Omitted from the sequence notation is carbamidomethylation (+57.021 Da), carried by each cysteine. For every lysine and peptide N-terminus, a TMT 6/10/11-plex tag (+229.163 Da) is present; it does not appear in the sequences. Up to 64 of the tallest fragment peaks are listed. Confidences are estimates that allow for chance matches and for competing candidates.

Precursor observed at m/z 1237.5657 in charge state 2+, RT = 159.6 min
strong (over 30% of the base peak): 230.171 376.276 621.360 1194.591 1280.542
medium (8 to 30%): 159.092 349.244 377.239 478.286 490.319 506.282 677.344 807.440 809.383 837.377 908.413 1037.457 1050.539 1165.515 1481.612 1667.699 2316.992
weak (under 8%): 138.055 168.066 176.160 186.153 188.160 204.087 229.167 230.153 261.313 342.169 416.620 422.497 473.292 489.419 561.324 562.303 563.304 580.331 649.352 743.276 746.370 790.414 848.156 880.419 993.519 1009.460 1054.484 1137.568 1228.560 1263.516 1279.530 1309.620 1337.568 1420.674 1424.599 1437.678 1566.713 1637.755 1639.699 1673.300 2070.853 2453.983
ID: FEGNCAEQDGSGWWMNK
Estimated probability: 99%
Runners-up: none
PTMs: only the fixed ones; Molecular formula: C102[13C]8H158N26[15N]2O33S2; Intensity explained: 89%; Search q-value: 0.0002; Taxon: Homo sapiens; Measured neutral mass: 2473.117 Da; Residues the ladder does not order: none
Fragment assignments: 159.092 immonium W; 230.171 cleaved tag; 349.244 a1; 376.276 y1; 377.239 b1; 473.292 y2-NH3; 478.286 a2; 490.319 y2; 506.282 b2; 563.304 b3; 621.360 y3; 649.352 a4; 677.344 b4; 790.414 y4-NH3; 807.440 y4; 809.383 a5; 837.377 b5; 880.419 a6; 908.413 b6; 993.519 y5; 1009.460 a7; 1037.457 b7; 1050.539 y6; 1137.568 y7; 1165.515 b8; 1194.591 y8; 1228.560 precursor-H2O^2+; 1263.516 b9-NH3; 1280.542 b9; 1309.620 y9; 1337.568 b10; 1424.599 b11; 1437.678 y10; 1481.612 b12; 1566.713 y11; 1637.755 y12; 1639.699 a13; 1667.699 b13

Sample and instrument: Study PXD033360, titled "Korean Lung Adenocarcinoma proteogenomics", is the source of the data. The specimen is from Homo sapiens. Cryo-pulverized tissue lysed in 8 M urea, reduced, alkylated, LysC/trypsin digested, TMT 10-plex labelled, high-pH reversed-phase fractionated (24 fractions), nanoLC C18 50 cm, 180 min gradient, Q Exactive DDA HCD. The sample: material: lung tissue; clinical group: never-smoker lung adenocarcinoma without EGFR or ALK alteration; extract: tryptic peptides, high-pH reversed-phase fraction, global proteome; fraction: 16. The proteins had been digested by trypsin. Fragmentation was carried out by HCD, with Q Exactive as the instrument.